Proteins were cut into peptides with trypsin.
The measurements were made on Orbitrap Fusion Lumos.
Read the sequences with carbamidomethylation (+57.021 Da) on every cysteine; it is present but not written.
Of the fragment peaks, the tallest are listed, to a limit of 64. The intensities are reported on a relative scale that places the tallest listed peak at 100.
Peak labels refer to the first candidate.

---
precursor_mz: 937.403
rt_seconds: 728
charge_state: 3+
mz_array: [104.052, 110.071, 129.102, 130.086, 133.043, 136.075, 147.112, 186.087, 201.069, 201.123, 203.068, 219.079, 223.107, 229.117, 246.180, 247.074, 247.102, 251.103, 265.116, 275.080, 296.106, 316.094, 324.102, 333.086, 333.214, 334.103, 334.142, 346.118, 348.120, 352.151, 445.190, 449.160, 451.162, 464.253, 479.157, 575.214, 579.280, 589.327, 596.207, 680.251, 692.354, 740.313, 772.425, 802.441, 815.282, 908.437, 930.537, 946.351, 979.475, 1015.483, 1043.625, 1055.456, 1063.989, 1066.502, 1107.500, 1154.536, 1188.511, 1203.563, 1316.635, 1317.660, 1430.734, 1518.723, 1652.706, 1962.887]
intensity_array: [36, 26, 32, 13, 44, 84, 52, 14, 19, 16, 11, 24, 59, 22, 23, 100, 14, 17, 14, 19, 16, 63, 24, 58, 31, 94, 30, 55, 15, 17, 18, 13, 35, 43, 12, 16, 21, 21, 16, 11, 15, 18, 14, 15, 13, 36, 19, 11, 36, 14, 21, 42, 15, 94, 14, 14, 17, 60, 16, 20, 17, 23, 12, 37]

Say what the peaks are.
147.112	y1 +K
246.180	y2 +V
333.214	y3 +S
464.253	y4 +M
579.280	y5 +D
908.437	y8 +SEI
979.475	y9 +A
1066.502	y10 +S
1203.563	y11 +H
1962.887	y18
247.074	b2 +MD
334.103	b3 +S
129.102	y1-H2O
130.086	y1-NH3
316.094	b3-H2O
479.157	b4-H2O
219.079	a2
186.087	int(NA)
201.123	int(DL-CO)
203.068	int(DS)
223.107	int(SY-CO)
229.117	int(DL)
251.103	int(SY)
265.116	int(YT)
275.080	int(CN)
296.106	int(YC-CO)
324.102	int(YC)
334.142	int(SYT-H2O)
346.118	int(CNA)
352.151	int(SYT)
445.190	int(SEID)
104.052	imm(M)
110.071	imm(H)
133.043	imm(C(cam))
136.075	imm(Y)

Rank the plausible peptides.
{"MDSYTSYCNAVSDLHSASEIDMSVK": 0.99}